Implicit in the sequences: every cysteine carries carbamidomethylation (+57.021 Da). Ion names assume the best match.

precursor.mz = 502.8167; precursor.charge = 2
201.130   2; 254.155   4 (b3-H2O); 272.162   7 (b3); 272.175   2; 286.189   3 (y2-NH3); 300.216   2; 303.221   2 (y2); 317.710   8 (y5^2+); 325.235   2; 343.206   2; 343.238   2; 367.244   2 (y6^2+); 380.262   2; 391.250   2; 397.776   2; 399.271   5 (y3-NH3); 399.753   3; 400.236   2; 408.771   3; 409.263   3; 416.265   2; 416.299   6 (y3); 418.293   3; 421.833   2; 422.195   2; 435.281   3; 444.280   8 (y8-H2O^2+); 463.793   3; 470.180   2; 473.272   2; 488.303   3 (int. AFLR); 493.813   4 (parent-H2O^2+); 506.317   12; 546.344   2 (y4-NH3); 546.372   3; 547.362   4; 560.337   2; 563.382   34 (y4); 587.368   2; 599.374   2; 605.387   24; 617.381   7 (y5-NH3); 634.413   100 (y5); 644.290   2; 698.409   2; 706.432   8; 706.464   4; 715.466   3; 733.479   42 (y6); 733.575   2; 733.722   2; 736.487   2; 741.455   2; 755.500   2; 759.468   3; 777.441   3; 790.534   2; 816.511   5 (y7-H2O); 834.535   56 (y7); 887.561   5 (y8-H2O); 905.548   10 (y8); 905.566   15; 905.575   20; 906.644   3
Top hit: VATVAFLRK
Confidence in the match: 0.99
Modifications: none | Precursor error: +1.0 ppm | Explained intensity: 65% | Precursor neutral mass: 1003.619 Da | Residues whose order the peaks leave open: R8-K9

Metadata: The specimen is from Arabidopsis thaliana. Recorded for this sample: material: seedlings; time: 10 days; extract: anti-GFP immunoprecipitation. Proteolysis was carried out with trypsin. Tandem mass spectra were obtained on timsTOF Pro by means of CID fragmentation.